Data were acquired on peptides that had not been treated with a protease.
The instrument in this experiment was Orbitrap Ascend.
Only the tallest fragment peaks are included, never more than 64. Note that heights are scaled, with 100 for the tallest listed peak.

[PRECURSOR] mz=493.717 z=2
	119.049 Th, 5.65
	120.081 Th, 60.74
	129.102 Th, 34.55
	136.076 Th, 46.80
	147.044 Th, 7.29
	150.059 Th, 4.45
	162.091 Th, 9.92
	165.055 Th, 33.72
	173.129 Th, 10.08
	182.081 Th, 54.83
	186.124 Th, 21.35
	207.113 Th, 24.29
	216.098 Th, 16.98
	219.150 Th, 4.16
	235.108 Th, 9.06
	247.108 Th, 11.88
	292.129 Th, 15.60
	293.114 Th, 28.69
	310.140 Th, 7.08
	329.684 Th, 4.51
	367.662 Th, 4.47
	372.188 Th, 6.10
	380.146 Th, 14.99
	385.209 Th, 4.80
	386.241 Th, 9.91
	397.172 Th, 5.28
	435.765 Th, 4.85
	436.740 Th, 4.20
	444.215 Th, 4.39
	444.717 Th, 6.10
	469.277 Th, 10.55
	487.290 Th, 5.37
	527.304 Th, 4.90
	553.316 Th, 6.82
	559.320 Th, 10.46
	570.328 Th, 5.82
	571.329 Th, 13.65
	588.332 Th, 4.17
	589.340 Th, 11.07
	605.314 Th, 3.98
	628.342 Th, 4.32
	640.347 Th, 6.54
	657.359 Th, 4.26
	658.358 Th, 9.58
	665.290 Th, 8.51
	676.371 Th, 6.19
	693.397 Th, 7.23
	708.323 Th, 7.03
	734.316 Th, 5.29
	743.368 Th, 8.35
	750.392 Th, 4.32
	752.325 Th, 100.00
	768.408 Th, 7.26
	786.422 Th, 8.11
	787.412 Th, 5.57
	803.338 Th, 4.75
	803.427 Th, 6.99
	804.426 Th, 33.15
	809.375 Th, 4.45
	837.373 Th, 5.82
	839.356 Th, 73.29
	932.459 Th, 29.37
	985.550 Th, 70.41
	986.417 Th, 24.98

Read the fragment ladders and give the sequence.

Precursor m/z 493.717 at 2+ works out to 985.419 Da neutral mass.

y ions read from the C-terminal end; the starting point is water plus a proton (19.018):
y1 150.059: +131.041 = M
y? 665.290: +515.231 = a gap that this step does not resolve
y? 752.325: +87.035 = S
y? 839.356: +87.031 = S
Gap from the last y ion to MH+: 147.07 = F

b series, read from the N-terminus, starting from a proton (1.007):
b2 235.108: +234.101 = a gap that could be A + Y, or F + S, or H + P
b? 708.323: +473.215 = a gap that this step does not resolve
b? 837.373: +129.050 = E
Step from the final b ion to the whole peptide (MH+ - H2O): 131.04 = M

Joining the ladders at b 708.323 and y 665.290: 386.18 = a gap that this step does not resolve

Combined: FSS<gap 386.18>EM. These steps give only the mass of each gap.

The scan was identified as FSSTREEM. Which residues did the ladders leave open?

Gap 386.18 -> TRE (386.191)
Whole peptide: calculated 985.417 Da, measured 985.419.

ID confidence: confident, 98%
Marked peaks: 120.081 (Imm-F); 150.059 (y1); 207.113 (a2); 235.108 (b2); 367.662 (y6-H2O 2+); 665.290 (y5); 708.323 (b6); 734.316 (y6-H2O); 752.325 (y6); 809.375 (a7); 837.373 (b7); 839.356 (y7)
Probable co-eluting peptide: GKSLTTSQY, 2+, precursor 492.75. Ions: 182.081 (y1); 186.124 (b2); 310.140 (y2); 386.241 (b4); 397.172 (y3); 487.290 (b5); 588.332 (b6); 803.427 (b8)